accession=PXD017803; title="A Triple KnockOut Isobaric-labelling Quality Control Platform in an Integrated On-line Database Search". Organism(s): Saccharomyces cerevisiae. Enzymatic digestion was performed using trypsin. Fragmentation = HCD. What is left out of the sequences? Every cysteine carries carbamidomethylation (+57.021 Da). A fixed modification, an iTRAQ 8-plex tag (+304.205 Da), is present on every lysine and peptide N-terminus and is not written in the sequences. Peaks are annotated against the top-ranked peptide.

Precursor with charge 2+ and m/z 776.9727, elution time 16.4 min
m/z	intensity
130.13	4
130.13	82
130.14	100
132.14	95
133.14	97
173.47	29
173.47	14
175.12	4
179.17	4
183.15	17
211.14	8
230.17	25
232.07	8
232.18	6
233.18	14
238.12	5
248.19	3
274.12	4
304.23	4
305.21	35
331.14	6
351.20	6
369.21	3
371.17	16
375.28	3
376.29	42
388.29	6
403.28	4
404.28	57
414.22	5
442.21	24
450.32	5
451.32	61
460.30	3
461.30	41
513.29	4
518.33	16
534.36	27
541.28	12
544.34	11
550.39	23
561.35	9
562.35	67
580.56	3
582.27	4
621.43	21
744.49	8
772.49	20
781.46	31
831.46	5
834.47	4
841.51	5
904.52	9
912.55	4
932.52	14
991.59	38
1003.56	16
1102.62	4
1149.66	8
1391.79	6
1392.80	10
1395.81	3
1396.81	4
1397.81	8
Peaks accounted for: 451.32 = y1 +K, 550.39 = y2 +V, 621.43 = y3 +A, 781.46 = y4 +C, 991.59 = y6 +PI, 1149.66 = y8 +GT, 404.28 = b1 +V, 461.30 = b2 +G, 562.35 = b3 +T, 772.49 = b5 +PI, 932.52 = b6 +C, 1003.56 = b7 +A, 1102.62 = b8 +V, 544.34 = b3-18, 376.29 = a1, 534.36 = a3, 744.49 = a5, 904.52 = a6, 331.14 = internal CAV, 369.21 = internal GTPI, 371.17 = internal PIC, 442.21 = internal PICA, 541.28 = internal PICAV, 305.21 = whole tag
Ranked matches:
  VGTPICAVK (0.99)
Error: +2.6 ppm | Explained intensity: 48% | Bonds covered: 7 of 8 | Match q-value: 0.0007 | From protein: Eukaryotic translation initiation factor 5B (FUN12, P39730) | Protein positions: 893-901 | Species: Saccharomyces cerevisiae | Order not fixed by the main ion series: P4-I5